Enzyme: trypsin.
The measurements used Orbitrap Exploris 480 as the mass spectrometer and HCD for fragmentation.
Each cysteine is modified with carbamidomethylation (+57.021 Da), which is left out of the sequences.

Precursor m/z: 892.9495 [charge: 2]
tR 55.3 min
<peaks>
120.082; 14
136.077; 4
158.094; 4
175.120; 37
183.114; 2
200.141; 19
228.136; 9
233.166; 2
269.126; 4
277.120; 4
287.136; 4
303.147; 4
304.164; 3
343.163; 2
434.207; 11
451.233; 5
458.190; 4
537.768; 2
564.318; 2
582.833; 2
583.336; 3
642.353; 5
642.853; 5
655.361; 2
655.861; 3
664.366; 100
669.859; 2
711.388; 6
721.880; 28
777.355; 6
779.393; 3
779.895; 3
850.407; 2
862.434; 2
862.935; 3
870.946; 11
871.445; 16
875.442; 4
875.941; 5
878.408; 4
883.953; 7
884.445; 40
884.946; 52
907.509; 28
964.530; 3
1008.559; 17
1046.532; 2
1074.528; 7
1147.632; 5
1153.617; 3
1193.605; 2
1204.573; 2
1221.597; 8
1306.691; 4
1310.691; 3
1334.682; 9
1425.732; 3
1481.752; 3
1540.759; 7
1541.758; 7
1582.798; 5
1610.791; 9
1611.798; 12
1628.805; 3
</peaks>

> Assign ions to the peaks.
y1 at 175.120, y2 at 304.164, y3 at 451.233, y4 at 564.318, y5 at 711.388, y7 at 907.509, y8 at 1008.559, y9²⁺ at 582.833, y10²⁺ at 664.366, y11²⁺ at 721.880, y12²⁺ at 779.393, b2 at 228.136, b3 at 343.163, b4 at 458.190, b6 at 777.355, b7 at 878.408, b9 at 1074.528, b9²⁺ at 537.768, b10 at 1221.597, b11 at 1334.682, b12 at 1481.752, b13 at 1610.791, y1-NH3 at 158.094, y2-NH3 at 287.136, y3-NH3 at 434.207, y9-NH3 at 1147.632, y10-NH3 at 1310.691, y10-H2O²⁺ at 655.361, y11-NH3 at 1425.732, y12-NH3 at 1540.759, b10-NH3 at 1204.573, a2 at 200.141, a7 at 850.407, a9 at 1046.532, a10 at 1193.605, a11 at 1306.691, a13 at 1582.798, parent-H2O²⁺ at 883.953, parent-NH3²⁺ at 884.445, internal FE at 277.120, F immonium at 120.082, Y immonium at 136.077, y9²⁺+i at 583.336, y10-H2O²⁺+i at 655.861, y12²⁺+i at 779.895, parent-NH3²⁺+i at 884.946, y12-NH3+i at 1541.758, b13+i at 1611.798

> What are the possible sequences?
1. NLDDYRTPVFIFER [99%]

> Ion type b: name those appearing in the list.
b2, b3, b4, b6, b7, b9, b10, b11, b12 and b13.